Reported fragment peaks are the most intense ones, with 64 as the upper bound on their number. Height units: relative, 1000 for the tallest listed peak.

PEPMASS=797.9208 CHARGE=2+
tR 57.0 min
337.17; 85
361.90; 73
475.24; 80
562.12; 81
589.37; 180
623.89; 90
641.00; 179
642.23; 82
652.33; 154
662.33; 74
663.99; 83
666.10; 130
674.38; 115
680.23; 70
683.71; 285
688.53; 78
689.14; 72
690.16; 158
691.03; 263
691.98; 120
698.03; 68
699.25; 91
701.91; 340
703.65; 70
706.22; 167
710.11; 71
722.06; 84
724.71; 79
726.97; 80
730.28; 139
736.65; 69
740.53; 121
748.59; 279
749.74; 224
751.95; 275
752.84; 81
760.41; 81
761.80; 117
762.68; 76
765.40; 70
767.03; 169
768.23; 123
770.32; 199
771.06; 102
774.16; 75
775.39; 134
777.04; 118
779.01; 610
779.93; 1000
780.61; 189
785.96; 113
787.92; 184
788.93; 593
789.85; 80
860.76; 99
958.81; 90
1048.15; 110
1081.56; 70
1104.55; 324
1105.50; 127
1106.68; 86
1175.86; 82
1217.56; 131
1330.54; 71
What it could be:
1) ITYLGEDITNLNTK [secure]
Mods: none
Theoretical neutral mass: 1593.8250 Da
Precursor error: +1.3 ppm
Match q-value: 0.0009
Protein match: Ig-like domain-containing protein,Transglutaminase-like superfamily protein (NCTC503_01909, A0A4U9RJ84)
Position in protein: 309-322
Protein's organism: Hathewaya histolytica
Peak identities:
475.24	y4
589.37	y5
690.16	y6
691.03	y12++
774.16	b7-H2O
788.93	prec-H2O++
1104.55	y10
1105.50	y10 isotope
1217.56	y11
1330.54	b12-NH3

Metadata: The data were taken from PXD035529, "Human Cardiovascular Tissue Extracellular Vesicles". Conditions of this sample: organism: Homo sapiens; material: carotid artery tissue extracellular vesicles. Proteins were subjected to digestion with trypsin. Which instrument and fragmentation? Orbitrap Fusion Lumos and CID. Fragment masses are of low resolution, good to about 0.5 m/z.